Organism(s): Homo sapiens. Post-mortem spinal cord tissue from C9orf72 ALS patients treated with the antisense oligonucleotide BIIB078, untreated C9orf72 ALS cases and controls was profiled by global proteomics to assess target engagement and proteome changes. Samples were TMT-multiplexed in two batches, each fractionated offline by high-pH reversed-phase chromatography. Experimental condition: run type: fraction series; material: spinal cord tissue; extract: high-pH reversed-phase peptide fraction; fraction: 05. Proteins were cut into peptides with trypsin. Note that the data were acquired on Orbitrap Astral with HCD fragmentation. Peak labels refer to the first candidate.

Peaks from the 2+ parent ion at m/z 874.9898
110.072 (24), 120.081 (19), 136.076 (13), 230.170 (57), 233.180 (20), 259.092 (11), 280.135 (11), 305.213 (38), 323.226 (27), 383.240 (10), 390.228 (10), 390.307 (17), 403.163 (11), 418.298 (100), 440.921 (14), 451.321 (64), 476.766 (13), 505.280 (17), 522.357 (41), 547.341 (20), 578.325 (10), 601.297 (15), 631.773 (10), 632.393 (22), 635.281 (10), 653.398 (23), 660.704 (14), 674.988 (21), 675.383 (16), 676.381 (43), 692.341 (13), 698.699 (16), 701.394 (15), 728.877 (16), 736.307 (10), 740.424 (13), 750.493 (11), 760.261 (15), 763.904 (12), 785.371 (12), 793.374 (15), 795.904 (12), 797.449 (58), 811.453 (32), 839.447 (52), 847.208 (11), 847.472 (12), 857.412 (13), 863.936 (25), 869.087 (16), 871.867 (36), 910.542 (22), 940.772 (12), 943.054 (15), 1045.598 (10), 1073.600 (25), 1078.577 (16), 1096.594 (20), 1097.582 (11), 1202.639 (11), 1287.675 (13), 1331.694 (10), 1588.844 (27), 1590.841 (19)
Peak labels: {"y1": 451.321, "y2": 522.357, "y3": 653.398, "y4": 740.424, "y5": 797.449, "y6": 910.542, "y7": 1073.600, "y8": 1202.639, "y9": 1331.694, "b1": 418.298, "b2": 547.341, "b3": 676.381, "b4": 839.447, "b7": 1096.594, "y5-H2O++": 390.228, "b7-H2O": 1078.577, "a1": 390.307, "a4": 811.453, "int. EE": 259.092, "immonium Y": 136.076, "cleaved tag": 305.213}
Interpretation: (+304.21)-LEEYLGSMAK(+304.21)
ID confidence: confident
Monoisotopic mass: 1747.9676 Da
Intensity explained: 47%
Backbone bonds with an ion: 9 of 9
Protein's organism: Homo sapiens